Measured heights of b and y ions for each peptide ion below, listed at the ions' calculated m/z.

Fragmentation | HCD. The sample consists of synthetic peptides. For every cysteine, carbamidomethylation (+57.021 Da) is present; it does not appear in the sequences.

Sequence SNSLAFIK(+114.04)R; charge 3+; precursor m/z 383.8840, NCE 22
- 175.119=17 "y1"
- 202.082=56 "b2"
- 209.132=4 "y2++"
- 265.674=19 "y3++"
- 289.114=13 "b3"
- 339.208=37 "y4++"
- 374.727=53 "y5++"
- 402.198=6 "b4"
- 417.257=100 "y2"
- 431.269=13 "y6++"
- 473.235=14 "b5"
- 474.785=25 "y7++"
- 530.341=89 "y3"
- 531.806=4 "y8++"
- 677.409=64 "y4"
- 748.446=75 "y5"
- 861.531=3 "y6"

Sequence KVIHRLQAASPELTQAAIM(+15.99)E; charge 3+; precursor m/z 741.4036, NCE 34
- 148.060=45 "y1"
- 295.096=100 "y2"
- 341.255=4 "b3"
- 408.180=16 "y3"
- 509.319=3 "b9++"
- 552.835=17 "b10++"
- 634.415=3 "b5"
- 665.883=74 "b12++"
- 722.425=42 "b13++"
- 772.949=22 "b14++"
- 836.978=18 "b15++"
- 872.497=18 "b16++"
- 875.557=8 "b7"
- 908.015=18 "b17++"
- 1017.632=13 "b9"
- 1104.664=10 "b10"

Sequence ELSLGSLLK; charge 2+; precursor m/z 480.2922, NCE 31
- 147.113=15 "y1"
- 243.134=10 "b2"
- 260.197=16 "y2"
- 315.713=3 "y6++"
- 330.166=2 "b3"
- 359.229=1 "y7++"
- 373.281=6 "y3"
- 460.313=9 "y4"
- 517.334=100 "y5"
- 630.419=25 "y6"
- 717.451=75 "y7"
- 830.535=3 "y8"

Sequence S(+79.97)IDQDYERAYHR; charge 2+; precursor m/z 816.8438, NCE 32
- 175.119=62 "y1"
- 312.178=6 "y2"
- 475.241=6 "y3"
- 497.746=68 "y7++"
- 546.278=13 "y4"
- 555.260=8 "y8++"
- 619.289=100 "y9++"
- 676.803=24 "y10++"
- 702.379=4 "y5"
- 733.345=40 "y11++"

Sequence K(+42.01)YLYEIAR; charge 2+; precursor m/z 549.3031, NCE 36
- 175.119=15 "y1"
- 246.156=6 "y2"
- 334.176=24 "b2"
- 359.240=15 "y3"
- 447.260=11 "b3"
- 488.283=17 "y4"
- 651.346=55 "y5"
- 764.430=100 "y6"
- 927.493=40 "y7"

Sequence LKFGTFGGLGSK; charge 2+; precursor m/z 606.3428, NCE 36
- 147.113=10 "y1"
- 234.145=10 "y2"
- 242.186=26 "b2"
- 291.166=26 "y3"
- 389.255=17 "b3"
- 404.250=15 "y4"
- 461.272=19 "y5"
- 518.293=41 "y6"
- 549.801=16 "y11++"
- 665.362=24 "y7"
- 766.409=14 "y8"
- 808.435=2 "b8"
- 823.431=55 "y9"
- 970.499=100 "y10"
- 1098.594=3 "y11"

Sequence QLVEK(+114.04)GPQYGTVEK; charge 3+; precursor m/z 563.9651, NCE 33
- 147.113=27 "y1"
- 242.150=11 "b2"
- 276.155=24 "y2"
- 341.218=4 "b3"
- 375.224=15 "y3"
- 433.740=3 "b7++"
- 461.237=28 "y8++"
- 470.261=3 "b4"
- 476.271=9 "y4"
- 489.748=6 "y9++"
- 533.293=71 "y5"
- 610.817=32 "y10++"
- 658.336=6 "b11++"
- 675.338=10 "y11++"
- 696.356=100 "y6"
- 724.873=8 "y12++"
- 824.415=18 "y7"
- 866.473=3 "b7"
- 921.468=36 "y8"
- 978.489=63 "y9"
- 1220.627=5 "y10"

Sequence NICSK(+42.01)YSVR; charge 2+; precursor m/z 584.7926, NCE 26
- 175.119=4 "y1"
- 228.134=20 "b2"
- 274.187=2 "y2"
- 361.219=8 "y3"
- 388.165=8 "b3"
- 471.229=28 "y7++"
- 524.283=13 "y4"
- 527.771=8 "y8++"
- 694.388=8 "y5"
- 781.420=33 "y6"
- 941.451=100 "y7"

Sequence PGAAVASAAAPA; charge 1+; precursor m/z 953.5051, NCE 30
- 226.119=19 "b3"
- 297.156=100 "b4"
- 396.224=80 "b5"
- 467.261=83 "b6"
- 554.293=14 "b7"
- 625.330=29 "b8"
- 696.367=85 "b9"
- 767.405=49 "b10"

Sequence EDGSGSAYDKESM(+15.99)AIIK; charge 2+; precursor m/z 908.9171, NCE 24
- 147.113=14 "y1"
- 260.197=38 "y2"
- 373.281=7 "y3"
- 444.318=3 "y4"
- 604.221=3 "b7"
- 678.385=10 "y6"
- 686.345=3 "y12++"
- 687.262=9 "b13++"
- 714.856=10 "y13++"
- 722.780=28 "b14++"
- 767.284=7 "b8"
- 779.322=24 "b15++"
- 786.882=100 "y15++"
- 807.428=11 "y7"
- 835.864=12 "b16++"
- 844.396=18 "y16++"
- 882.311=13 "b9"
- 935.523=26 "y8"
- 1050.550=25 "y9"
- 1139.449=9 "b11"
- 1213.613=21 "y10"
- 1284.650=7 "y11"
- 1373.516=3 "b13"
- 1557.637=17 "b15"

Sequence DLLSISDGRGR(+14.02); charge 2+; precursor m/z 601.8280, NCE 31
- 189.135=7 "y1"
- 229.118=35 "b2"
- 246.156=4 "y2"
- 287.656=5 "y5++"
- 331.172=2 "y6++"
- 342.202=15 "b3"
- 387.714=3 "y7++"
- 429.234=11 "b4"
- 431.230=14 "y8++"
- 459.279=25 "y4"
- 479.254=2 "b9++"
- 487.773=25 "y9++"
- 544.315=100 "y10++"
- 574.306=4 "y5"
- 661.338=9 "y6"
- 744.377=2 "b7"
- 774.422=5 "y7"
- 861.454=7 "y8"
- 957.500=6 "b9"
- 974.538=1 "y9"
- 1014.521=5 "b10"

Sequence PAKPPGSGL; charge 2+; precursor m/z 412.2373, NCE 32
- 132.102=27 "y1"
- 169.097=9 "b2"
- 189.123=22 "y2"
- 276.155=2 "y3"
- 297.192=3 "b3"
- 333.177=1 "y4"
- 394.245=3 "b4"
- 430.230=14 "y5"
- 527.282=100 "y6"
- 548.319=4 "b6"
- 635.351=7 "b7"
- 655.377=39 "y7"
- 692.373=11 "b8"

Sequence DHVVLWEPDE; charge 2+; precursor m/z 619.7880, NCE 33
- 148.060=10 "y1"
- 253.093=31 "b2"
- 263.087=25 "y2"
- 352.162=58 "b3"
- 360.140=100 "y3"
- 375.700=1 "b6++"
- 451.230=48 "b4"
- 489.183=2 "y4"
- 564.314=36 "b5"
- 750.393=16 "b6"
- 879.436=20 "b7"